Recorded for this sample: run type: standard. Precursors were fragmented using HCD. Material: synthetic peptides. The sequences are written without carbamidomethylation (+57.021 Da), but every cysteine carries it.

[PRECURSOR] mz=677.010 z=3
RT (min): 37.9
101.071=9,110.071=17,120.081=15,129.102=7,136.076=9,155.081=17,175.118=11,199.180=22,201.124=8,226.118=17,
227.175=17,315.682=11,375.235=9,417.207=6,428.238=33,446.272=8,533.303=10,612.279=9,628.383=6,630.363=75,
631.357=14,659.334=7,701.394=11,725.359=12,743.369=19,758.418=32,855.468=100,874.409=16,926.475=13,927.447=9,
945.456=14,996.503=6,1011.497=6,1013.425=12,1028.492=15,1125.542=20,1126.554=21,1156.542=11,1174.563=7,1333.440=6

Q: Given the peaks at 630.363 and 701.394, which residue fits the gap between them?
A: The gap comes to 71.031. The residue that fits is alanine (A), residue mass 71.037.

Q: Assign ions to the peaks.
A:
Q immonium	101.071
H immonium	110.071
Y immonium	136.076
internal-PG	155.081
y1	175.118
internal-SI	201.124
internal-QP	226.118
y6++	315.682
y3	375.235
y9++	428.238
y4	446.272
y5	533.303
b5-H2O	612.279
y6	630.363
y7	701.394
b6-H2O	725.359
b6	743.369
y8	758.418
y9	855.468
b7	874.409
b8-H2O	927.447
b8	945.456
b9-H2O	1028.492
b10-H2O	1156.542
b10	1174.563

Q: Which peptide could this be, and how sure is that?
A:
  ESIYHIMATQPGAPSALSR (0.99)

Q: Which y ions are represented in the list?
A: y1, y3, y4, y5, y6, y7, y8 and y9.

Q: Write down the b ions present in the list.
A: b6, b7, b8 and b10.